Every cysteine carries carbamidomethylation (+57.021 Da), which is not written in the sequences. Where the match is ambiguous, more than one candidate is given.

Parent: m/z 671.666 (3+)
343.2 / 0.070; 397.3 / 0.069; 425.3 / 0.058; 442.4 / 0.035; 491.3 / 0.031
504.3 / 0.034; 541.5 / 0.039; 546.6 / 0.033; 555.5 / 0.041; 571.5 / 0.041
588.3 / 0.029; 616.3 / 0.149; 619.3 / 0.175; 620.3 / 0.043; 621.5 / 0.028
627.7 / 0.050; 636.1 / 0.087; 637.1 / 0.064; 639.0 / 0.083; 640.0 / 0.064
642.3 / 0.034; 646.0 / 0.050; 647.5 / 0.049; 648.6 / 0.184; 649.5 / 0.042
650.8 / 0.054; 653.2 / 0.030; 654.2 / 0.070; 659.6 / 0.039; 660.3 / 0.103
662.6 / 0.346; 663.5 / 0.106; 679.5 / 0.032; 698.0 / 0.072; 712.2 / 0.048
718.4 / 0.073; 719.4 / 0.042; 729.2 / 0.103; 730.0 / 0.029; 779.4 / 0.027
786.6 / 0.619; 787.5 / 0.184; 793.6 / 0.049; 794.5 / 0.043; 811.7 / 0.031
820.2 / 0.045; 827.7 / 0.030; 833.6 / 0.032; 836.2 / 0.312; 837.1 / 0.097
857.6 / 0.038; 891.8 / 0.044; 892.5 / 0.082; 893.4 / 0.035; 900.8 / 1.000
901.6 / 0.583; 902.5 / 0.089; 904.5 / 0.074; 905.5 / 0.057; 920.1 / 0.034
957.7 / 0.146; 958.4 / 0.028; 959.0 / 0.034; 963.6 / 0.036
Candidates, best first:
- LVSGAYKNEFGEVDEISR (high, 99%)
PTMs: none
Chemical formula: C88H137N23O31
Monoisotopic mass: 2011.9851 Da
Intensity explained: 26%
Backbone bonds with an ion: 6 of 17
Observed mass: 2011.976 Da
Peaks accounted for: {"y4": 504.3, "y5": 619.3, "y6": 718.4, "y8": 904.5, "y16++": 900.8, "b8": 833.6, "b12++": 648.6, "y11-H2O++": 639.0, "y5 isotope": 620.3}

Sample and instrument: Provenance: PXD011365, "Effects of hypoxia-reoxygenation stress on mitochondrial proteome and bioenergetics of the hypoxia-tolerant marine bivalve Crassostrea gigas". The sample derives from Magallana gigas. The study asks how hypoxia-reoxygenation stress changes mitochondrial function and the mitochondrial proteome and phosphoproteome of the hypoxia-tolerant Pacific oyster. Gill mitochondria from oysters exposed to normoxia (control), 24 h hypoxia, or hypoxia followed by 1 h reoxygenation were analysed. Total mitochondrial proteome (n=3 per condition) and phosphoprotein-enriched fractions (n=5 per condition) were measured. Conditions of this sample: material: gill mitochondria; extract: phosphoprotein-enriched mitochondrial proteins. The digestion used trypsin. MS2 resolution: low (0.5 m/z tolerance).